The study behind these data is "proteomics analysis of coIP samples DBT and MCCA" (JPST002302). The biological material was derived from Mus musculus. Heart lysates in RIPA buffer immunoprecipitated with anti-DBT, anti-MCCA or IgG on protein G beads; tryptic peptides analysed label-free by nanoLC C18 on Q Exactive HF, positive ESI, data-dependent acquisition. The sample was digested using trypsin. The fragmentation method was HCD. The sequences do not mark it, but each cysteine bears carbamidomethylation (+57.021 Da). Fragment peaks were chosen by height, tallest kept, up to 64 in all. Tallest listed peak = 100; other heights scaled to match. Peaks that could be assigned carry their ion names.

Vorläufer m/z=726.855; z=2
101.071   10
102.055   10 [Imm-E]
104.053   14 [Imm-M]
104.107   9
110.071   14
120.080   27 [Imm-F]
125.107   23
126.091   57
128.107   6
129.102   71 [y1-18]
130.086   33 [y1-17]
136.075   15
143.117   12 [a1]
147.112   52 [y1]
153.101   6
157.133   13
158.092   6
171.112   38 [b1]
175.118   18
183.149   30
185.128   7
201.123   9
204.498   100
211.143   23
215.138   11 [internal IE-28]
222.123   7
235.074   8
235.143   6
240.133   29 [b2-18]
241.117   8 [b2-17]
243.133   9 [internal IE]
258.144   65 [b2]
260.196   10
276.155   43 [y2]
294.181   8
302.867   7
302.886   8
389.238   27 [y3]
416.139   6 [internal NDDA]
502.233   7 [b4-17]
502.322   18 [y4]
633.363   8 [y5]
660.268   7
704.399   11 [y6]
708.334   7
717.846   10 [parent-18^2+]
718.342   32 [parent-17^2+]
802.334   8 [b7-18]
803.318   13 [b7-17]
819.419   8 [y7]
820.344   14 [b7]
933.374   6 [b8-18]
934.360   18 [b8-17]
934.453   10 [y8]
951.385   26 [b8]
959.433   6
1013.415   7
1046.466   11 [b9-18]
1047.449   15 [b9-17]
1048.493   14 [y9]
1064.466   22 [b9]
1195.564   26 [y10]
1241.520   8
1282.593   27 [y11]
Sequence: (+42.01)-KSFNDDAMLIEK
Posterior probability: 90%
Calculated mass: 1451.6966 Da | Intensity explained: 63% | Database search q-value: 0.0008 | Source protein: Methylcrotonoyl-CoA carboxylase subunit alpha, mitochondrial (Mccc1, Q99MR8) | Protein positions: 233-244 | Protein's organism: Mus musculus | Precursor neutral mass: 1451.695 Da